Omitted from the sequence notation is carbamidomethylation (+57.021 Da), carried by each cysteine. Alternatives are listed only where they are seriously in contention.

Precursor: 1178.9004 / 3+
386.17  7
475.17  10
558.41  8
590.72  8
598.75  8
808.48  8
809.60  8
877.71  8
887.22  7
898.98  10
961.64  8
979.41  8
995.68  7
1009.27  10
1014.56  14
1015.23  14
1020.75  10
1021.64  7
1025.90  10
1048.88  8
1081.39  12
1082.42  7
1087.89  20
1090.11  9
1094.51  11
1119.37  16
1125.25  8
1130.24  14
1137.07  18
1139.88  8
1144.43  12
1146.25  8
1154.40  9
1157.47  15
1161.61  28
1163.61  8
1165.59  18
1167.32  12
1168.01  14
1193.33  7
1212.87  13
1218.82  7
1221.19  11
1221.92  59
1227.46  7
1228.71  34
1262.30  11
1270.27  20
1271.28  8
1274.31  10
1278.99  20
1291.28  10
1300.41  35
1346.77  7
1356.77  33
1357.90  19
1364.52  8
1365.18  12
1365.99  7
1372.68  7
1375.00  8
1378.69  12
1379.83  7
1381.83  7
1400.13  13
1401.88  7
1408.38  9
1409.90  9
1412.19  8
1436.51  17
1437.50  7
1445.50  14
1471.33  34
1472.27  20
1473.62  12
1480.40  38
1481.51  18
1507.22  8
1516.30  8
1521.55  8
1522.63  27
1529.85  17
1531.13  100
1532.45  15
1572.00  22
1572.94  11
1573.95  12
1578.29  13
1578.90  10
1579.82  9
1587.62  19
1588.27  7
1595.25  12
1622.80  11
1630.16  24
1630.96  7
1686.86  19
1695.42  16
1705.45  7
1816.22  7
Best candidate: YLAEVACGDDRKQTIENSQGAYQEAFDISKK, probability 0.99
PTMs: only the fixed ones
Molecular formula: C151H236N42O54S
Cleavages seen: 17 of 30
Protein match: 14-3-3 protein theta (Ywhaq, P68254)
Position in protein: 128-158
Organism: Mus musculus
Fragment assignments: 475.17 y4+ | 808.48 y7+ | 1228.71 y10+ | 1356.77 y12+ | 1572.00 y14+ | 1015.23 y18++ | 1221.19 y21++ | 1278.99 y22++ | 1480.40 y26++ | 1529.85 y27++ | 1630.16 y29++ | 979.41 b9+ | 1094.51 b10+ | 1378.69 b12+ | 1025.90 b18++ | 1090.11 b19++ | 1154.40 b21++ | 1400.13 b25++ | 1473.62 b26++ | 1531.13 b27++ | 1587.62 b28++ | 1087.89 b29+++ | 1471.33 y26-H2O++ | 558.41 b5-H2O+ | 1578.29 b28-H2O++ | 1364.52 b24++ or y24++ | 1357.90 y12+ isotope | 1379.83 b12+ isotope | 1572.94 y14+ isotope

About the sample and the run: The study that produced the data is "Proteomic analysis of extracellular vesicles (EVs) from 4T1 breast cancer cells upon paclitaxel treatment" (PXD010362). Sample origin: Mus musculus. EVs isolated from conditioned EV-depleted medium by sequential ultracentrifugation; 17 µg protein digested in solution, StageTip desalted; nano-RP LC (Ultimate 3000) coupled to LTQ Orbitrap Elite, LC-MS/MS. Recorded for this sample: strain: 4T1; material: extracellular vesicles; treatment: paclitaxel; time: 72 h; medium: EV-depleted medium with 5% FBS. Spectra were acquired on LTQ Orbitrap Elite. Fragments were measured at unit resolution, so match them within 0.5 m/z.